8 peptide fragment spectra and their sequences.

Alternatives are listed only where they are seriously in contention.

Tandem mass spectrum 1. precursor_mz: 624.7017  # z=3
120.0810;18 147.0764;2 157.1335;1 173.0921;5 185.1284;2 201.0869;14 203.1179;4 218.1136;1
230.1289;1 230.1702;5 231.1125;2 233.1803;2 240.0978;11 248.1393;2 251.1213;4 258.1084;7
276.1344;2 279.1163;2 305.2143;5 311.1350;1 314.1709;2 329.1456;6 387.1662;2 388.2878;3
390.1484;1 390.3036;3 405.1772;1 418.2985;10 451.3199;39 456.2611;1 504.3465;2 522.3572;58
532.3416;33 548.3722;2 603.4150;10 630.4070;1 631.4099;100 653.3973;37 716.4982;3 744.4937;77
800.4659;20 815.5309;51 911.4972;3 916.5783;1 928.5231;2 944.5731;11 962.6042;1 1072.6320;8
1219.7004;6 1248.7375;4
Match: (+304.21)-INVLAEQFMAK(+304.21) [confident, 99%]
Marked peaks: 120.0810 = Imm-F | 157.1335 = LA-CO internal | 173.0921 = AE-CO internal | 185.1284 = LA internal | 201.0869 = AE internal | 240.0978 = EQ-H2O internal | 248.1393 = QF-CO internal | 251.1213 = FM-CO internal | 258.1084 = EQ internal | 276.1344 = QF internal | 279.1163 = FM internal | 305.2143 = intact tag | 311.1350 = AEQ-H2O internal | 314.1709 = LAE internal | 329.1456 = AEQ internal | 387.1662 = EQF-H2O internal | 390.3036 = a1 | 405.1772 = EQF internal | 418.2985 = b1 | 451.3199 = y1 | 504.3465 = a2 | 522.3572 = y2 | 532.3416 = b2 | 603.4150 = a3 | 631.4099 = b3 | 653.3973 = y3 | 716.4982 = a4 | 744.4937 = b4 | 800.4659 = y4 | 815.5309 = b5 | 911.4972 = y5-NH3 | 916.5783 = a6 | 928.5231 = y5 | 944.5731 = b6 | 1072.6320 = b7 | 1219.7004 = b8

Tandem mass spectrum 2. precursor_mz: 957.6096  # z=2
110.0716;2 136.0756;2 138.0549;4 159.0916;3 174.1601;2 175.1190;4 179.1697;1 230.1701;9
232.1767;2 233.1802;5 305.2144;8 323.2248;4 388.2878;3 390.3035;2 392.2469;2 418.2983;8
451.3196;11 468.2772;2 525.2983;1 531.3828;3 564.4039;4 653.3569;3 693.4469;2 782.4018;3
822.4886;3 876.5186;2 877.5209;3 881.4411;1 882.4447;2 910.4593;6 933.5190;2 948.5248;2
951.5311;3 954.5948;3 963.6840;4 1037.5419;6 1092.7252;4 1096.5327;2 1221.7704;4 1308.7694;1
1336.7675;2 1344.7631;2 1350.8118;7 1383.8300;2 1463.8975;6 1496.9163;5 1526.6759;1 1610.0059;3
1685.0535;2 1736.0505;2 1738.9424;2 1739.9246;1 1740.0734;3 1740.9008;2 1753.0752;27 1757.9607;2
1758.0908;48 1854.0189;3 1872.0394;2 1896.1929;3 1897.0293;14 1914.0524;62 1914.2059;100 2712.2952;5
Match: (+304.21)-LLK(+304.21)EEELK(+304.21) [confident, 99%]
Marked peaks: 305.2144 = intact tag | 390.3035 = a1 | 418.2983 = b1 | 451.3196 = y1 | 531.3828 = b2 | 564.4039 = y2 | 693.4469 = y3 | 822.4886 = y4 | 933.5190 = y5-H2O | 951.5311 = y5 | 963.6840 = b3 | 1092.7252 = b4 | 1221.7704 = b5 | 1350.8118 = b6 | 1383.8300 = y6 | 1463.8975 = b7 | 1496.9163 = y7 | 1914.2059 = precursor

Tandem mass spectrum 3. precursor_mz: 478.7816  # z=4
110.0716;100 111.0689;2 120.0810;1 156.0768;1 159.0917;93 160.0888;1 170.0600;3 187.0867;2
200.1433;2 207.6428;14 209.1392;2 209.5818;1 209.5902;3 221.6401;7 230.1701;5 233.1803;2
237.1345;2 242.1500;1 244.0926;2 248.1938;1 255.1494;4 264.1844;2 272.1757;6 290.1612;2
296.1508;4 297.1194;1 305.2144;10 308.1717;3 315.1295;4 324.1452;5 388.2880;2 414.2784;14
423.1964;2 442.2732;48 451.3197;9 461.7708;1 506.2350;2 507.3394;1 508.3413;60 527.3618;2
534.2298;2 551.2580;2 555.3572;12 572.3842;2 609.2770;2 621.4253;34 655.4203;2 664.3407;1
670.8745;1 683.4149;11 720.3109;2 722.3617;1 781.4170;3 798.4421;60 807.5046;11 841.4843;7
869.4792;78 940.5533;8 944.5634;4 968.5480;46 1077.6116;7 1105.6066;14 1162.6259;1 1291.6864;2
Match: (+304.21)-HIQDAVHWLGK(+304.21) [confident, 99%]
Marked peaks: 110.0716 = Imm-H | 159.0917 = Imm-W | 209.1392 = VH-CO internal | 221.6401 = b1²⁺ | 237.1345 = VH internal | 242.1500 = IQ internal | 244.0926 = QD internal | 296.1508 = HW-CO internal | 305.2144 = intact tag | 308.1717 = AVH internal | 315.1295 = QDA internal | 324.1452 = HW internal | 414.2784 = a1 | 423.1964 = DAVH internal | 442.2732 = b1 | 451.3197 = y1 | 508.3413 = y2 | 527.3618 = a2 | 555.3572 = b2 | 621.4253 = y3 | 655.4203 = a3 | 683.4149 = b3 | 781.4170 = b4-NH3 | 798.4421 = b4 | 807.5046 = y4 | 841.4843 = a5 | 869.4792 = b5 | 940.5533 = a6 | 944.5634 = y5 | 968.5480 = b6 | 1077.6116 = a7 | 1105.6066 = b7 | 1291.6864 = b8

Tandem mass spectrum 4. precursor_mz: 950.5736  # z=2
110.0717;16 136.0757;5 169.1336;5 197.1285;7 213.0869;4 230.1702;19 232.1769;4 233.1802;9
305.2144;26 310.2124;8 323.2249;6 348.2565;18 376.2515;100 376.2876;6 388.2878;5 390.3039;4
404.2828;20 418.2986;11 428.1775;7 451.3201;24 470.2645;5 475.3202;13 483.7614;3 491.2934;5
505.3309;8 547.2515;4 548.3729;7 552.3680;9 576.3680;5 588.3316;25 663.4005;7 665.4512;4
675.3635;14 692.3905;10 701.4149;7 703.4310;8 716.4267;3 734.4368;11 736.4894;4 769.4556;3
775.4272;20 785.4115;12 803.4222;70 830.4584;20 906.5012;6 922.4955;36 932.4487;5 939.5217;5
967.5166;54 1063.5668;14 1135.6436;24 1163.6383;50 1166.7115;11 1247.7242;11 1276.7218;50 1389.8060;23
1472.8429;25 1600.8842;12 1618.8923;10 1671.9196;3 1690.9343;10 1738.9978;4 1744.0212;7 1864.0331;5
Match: (+304.21)-VTASAPGYLAITK(+304.21) [fairly confident, 90%]
Marked peaks: 136.0757 = Imm-Y | 305.2144 = intact tag | 376.2876 = a1 | 404.2828 = b1 | 451.3201 = y1 | 505.3309 = b2 | 548.3729 = a3 | 552.3680 = y2 | 576.3680 = b3 | 663.4005 = b4 | 665.4512 = y3 | 716.4267 = b5-H2O | 734.4368 = b5 | 736.4894 = y4 | 1166.7115 = y8

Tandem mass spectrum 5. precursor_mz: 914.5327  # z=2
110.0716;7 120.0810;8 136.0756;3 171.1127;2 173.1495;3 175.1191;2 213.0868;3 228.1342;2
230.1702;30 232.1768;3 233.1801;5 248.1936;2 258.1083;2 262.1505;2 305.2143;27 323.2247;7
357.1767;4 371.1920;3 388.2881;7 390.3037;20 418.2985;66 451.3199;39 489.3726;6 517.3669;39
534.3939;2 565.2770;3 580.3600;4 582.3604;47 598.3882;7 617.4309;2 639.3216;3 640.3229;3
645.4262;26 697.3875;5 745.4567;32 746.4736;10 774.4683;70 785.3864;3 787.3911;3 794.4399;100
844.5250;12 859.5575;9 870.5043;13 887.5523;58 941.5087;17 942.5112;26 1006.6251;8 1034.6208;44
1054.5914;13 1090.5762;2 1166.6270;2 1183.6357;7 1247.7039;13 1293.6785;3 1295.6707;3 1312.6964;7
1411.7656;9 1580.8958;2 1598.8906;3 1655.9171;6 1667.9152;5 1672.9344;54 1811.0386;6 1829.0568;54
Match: (+304.21)-LVQEIFPDMK(+304.21) [confident, 99%]
Marked peaks: 120.0810 = Imm-F | 213.0868 = PD internal | 228.1342 = VQ internal | 258.1083 = QE internal | 305.2143 = intact tag | 357.1767 = VQE internal | 371.1920 = QEI internal | 390.3037 = a1 | 418.2985 = b1 | 451.3199 = y1 | 489.3726 = a2 | 517.3669 = b2 | 582.3604 = y2 | 617.4309 = a3 | 645.4262 = b3 | 697.3875 = y3 | 746.4736 = a4 | 774.4683 = b4 | 794.4399 = y4 | 859.5575 = a5 | 887.5523 = b5 | 941.5087 = y5 | 1006.6251 = a6 | 1034.6208 = b6 | 1054.5914 = y6 | 1183.6357 = y7 | 1293.6785 = y8-H2O

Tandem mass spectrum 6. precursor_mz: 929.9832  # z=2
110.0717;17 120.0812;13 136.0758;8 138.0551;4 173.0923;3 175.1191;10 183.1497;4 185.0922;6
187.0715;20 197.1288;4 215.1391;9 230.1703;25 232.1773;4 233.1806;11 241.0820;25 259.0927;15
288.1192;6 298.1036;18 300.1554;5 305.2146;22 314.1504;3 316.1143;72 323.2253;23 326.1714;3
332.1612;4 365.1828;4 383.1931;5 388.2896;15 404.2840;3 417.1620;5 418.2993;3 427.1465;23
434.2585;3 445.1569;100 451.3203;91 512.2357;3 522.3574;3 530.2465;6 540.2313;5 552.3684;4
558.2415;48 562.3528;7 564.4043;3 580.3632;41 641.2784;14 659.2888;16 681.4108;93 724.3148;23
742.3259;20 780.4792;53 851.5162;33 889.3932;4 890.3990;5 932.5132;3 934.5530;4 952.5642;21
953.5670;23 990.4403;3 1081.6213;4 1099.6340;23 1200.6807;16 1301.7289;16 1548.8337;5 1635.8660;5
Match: (+42.01)-SEGEITTFTAVTEK(+304.21) [confident, 99%]
Marked peaks: 120.0812 = Imm-F | 173.0923 = TA internal | 187.0715 = EG internal | 197.1288 = IT-H2O internal | 215.1391 = IT internal | 241.0820 = b2-H2O | 259.0927 = b2 | 288.1192 = a3 | 298.1036 = b3-H2O | 300.1554 = GEI internal | 305.2146 = intact tag | 316.1143 = b3 | 417.1620 = a4 | 427.1465 = b4-H2O | 445.1569 = b4 | 451.3203 = y1 | 530.2465 = a5 | 540.2313 = b5-H2O | 558.2415 = b5 | 562.3528 = y2-H2O | 580.3632 = y2 | 641.2784 = b6-H2O | 659.2888 = b6 | 681.4108 = y3 | 742.3259 = b7-H2O | 780.4792 = y4 | 851.5162 = y5 | 889.3932 = b8-H2O | 934.5530 = y6-H2O | 952.5642 = y6 | 953.5670 = y6 isotope | 990.4403 = b9-H2O | 1081.6213 = y7-H2O | 1099.6340 = y7 | 1200.6807 = y8 | 1301.7289 = y9

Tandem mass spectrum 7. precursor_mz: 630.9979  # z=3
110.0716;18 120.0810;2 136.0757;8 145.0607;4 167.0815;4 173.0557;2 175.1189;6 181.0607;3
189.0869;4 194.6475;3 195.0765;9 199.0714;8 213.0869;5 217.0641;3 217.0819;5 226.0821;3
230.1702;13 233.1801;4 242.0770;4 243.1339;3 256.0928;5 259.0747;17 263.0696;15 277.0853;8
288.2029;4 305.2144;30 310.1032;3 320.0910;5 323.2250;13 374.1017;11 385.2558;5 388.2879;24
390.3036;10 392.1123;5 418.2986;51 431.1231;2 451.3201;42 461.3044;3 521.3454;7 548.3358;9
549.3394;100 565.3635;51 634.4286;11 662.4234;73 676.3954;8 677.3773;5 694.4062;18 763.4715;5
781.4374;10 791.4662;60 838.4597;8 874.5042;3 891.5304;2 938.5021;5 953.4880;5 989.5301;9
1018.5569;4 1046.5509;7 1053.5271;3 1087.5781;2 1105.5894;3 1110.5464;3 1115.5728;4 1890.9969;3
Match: (+304.21)-LMIEM(+15.99)DGSENK(+304.21) [confident, 99%]
Marked peaks: 145.0607 = GS internal | 173.0557 = DG internal | 189.0869 = SE-CO internal | 199.0714 = SE-H2O internal | 217.0819 = SE internal | 243.1339 = IE internal | 259.0747 = EM(+15.99)-H2O internal | 263.0696 = M(+15.99)D internal | 277.0853 = EM(+15.99) internal | 305.2144 = intact tag | 320.0910 = M(+15.99)DG internal | 374.1017 = EM(+15.99)D-H2O internal | 390.3036 = a1 | 392.1123 = EM(+15.99)D internal | 418.2986 = b1 | 451.3201 = y1 | 521.3454 = a2 | 548.3358 = y2-NH3 | 549.3394 = b2 | 565.3635 = y2 | 634.4286 = a3 | 662.4234 = b3 | 676.3954 = y3-H2O | 677.3773 = y3-NH3 | 694.4062 = y3 | 763.4715 = a4 | 781.4374 = y4 | 791.4662 = b4 | 838.4597 = y5 | 874.5042 = b5-CH4SO | 938.5021 = b5 | 953.4880 = y6 | 989.5301 = b6-CH4SO | 1046.5509 = b7-CH4SO | 1053.5271 = b6 | 1110.5464 = b7

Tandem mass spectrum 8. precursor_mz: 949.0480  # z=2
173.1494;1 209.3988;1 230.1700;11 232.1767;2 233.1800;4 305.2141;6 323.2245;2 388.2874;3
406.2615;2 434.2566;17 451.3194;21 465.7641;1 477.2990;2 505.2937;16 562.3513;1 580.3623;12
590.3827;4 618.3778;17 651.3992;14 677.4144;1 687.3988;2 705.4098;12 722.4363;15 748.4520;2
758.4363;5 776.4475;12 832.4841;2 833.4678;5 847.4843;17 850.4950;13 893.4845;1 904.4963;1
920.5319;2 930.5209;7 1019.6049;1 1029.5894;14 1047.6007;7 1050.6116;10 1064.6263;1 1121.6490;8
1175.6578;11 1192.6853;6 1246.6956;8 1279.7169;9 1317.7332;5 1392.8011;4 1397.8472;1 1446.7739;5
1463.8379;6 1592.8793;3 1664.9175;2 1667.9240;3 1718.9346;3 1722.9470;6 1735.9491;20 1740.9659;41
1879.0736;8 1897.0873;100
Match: (+304.21)-EALSAATVQAAEK(+304.21) [confident, 99%]
Marked peaks: 305.2141 = intact tag | 406.2615 = a1 | 434.2566 = b1 | 451.3194 = y1 | 477.2990 = a2 | 505.2937 = b2 | 562.3513 = y2-H2O | 580.3623 = y2 | 590.3827 = a3 | 618.3778 = b3 | 651.3992 = y3 | 677.4144 = a4 | 687.3988 = b4-H2O | 705.4098 = b4 | 722.4363 = y4 | 748.4520 = a5 | 758.4363 = b5-H2O | 776.4475 = b5 | 832.4841 = y5-H2O | 833.4678 = y5-NH3 | 847.4843 = b6 | 850.4950 = y5 | 930.5209 = b7-H2O | 1019.6049 = a8 | 1029.5894 = b8-H2O | 1047.6007 = b8 | 1050.6116 = y7 | 1121.6490 = y8 | 1175.6578 = b9 | 1192.6853 = y9 | 1246.6956 = b10 | 1279.7169 = y10 | 1317.7332 = b11 | 1392.8011 = y11 | 1446.7739 = b12 | 1463.8379 = y12 | 1897.0873 = precursor

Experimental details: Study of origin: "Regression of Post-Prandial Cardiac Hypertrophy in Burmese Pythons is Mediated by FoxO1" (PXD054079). The material is from Python bivittatus. Digestion enzyme: trypsin. Source instrument: Q Exactive HF-X. These are deconvoluted peaks, so an ion of higher charge, the precursor included, can appear at its 1+ m/z.